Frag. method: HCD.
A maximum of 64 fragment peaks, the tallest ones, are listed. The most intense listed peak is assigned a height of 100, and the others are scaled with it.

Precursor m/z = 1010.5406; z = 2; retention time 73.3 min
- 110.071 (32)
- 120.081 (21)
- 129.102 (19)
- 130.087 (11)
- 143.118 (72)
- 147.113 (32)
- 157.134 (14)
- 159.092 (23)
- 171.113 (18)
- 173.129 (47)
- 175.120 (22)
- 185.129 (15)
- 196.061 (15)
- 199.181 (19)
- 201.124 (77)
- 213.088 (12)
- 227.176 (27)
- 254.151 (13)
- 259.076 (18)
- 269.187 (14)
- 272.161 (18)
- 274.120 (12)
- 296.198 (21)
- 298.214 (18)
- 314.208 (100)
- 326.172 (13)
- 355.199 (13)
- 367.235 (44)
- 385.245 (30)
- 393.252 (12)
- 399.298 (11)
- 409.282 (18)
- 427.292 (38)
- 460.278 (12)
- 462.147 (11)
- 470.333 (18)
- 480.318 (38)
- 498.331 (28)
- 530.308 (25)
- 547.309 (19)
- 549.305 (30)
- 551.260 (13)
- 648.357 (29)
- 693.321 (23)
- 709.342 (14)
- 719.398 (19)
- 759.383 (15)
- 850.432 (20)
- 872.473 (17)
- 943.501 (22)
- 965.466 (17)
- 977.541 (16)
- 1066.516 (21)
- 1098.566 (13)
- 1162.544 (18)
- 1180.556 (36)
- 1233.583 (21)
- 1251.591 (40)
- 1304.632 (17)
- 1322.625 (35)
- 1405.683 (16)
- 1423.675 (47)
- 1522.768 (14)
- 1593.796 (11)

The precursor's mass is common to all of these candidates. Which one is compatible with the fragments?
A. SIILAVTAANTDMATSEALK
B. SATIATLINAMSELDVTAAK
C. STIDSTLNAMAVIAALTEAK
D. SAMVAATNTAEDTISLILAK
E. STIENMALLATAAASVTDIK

Choice A (SIILAVTAANTDMATSEALK).

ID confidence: 99%
Labelled peaks: 129.102 y1-H2O, 130.087 y1-NH3, 143.118 internal AV-CO, 147.113 y1, 157.134 internal LA-CO, 171.113 internal AV, 173.129 a2, 185.129 internal LA, 199.181 internal II-CO, 201.124 b2, 227.176 internal II, 254.151 internal AVT-H2O, 272.161 internal AVT, 296.198 b3-H2O, 298.214 internal ILA, 314.208 b3, 385.245 internal LAVT, 399.298 a4, 409.282 b4-H2O, 427.292 b4, 460.278 y4, 470.333 a5, 480.318 b5-H2O, 498.331 b5, 547.309 y5, 648.357 y6, 719.398 y7, 850.432 y8, 965.466 y9, 1066.516 y10, 1162.544 y11-H2O, 1180.556 y11, 1233.583 y12-H2O, 1251.591 y12, 1304.632 y13-H2O, 1322.625 y13, 1423.675 y14, 1593.796 y16